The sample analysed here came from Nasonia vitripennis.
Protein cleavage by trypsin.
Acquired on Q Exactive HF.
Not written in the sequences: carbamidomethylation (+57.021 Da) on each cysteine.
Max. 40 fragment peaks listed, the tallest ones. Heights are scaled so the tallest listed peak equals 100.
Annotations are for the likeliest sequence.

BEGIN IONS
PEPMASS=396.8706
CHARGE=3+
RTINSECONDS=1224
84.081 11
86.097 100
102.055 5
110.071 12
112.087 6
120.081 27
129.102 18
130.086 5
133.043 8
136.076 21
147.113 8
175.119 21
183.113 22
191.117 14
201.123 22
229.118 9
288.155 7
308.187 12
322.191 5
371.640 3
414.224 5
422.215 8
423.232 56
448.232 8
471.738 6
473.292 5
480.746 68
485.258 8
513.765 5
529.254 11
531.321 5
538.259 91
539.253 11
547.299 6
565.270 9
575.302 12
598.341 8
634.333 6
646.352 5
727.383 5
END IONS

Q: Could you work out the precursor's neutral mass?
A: 1187.590 Da, found by subtracting 1.00728 from the m/z and multiplying the difference by 3.

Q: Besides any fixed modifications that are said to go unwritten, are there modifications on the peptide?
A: None.

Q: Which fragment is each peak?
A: 86.097 = Imm-L/I | 538.259 = y9 2+ | 480.746 = y8 2+ | 423.232 = y7 2+ | 201.123 = a2 | 175.119 = y1 | 308.187 = y5 2+ | 529.254 = y9-H2O 2+ | 229.118 = b2 | 485.258 = y4-NH3 | 598.341 = y5-NH3 | 471.738 = y8-H2O 2+ | 112.087 = Imm-R-NH3 | 102.055 = Imm-E | 727.383 = y6-NH3 | 414.224 = y7-H2O 2+

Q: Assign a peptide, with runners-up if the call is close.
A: LDDTELNGRR [high, 99%]

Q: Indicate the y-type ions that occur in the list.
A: y1, y5, y7, y8 and y9.

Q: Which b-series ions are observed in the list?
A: b2.

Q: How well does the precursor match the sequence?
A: Theory gives m/z 396.8704; the error is then +0.4 ppm.

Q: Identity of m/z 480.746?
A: m/z 480.746 represents y8 2+, namely the last 8 residues (DTELNGRR), charge 2+.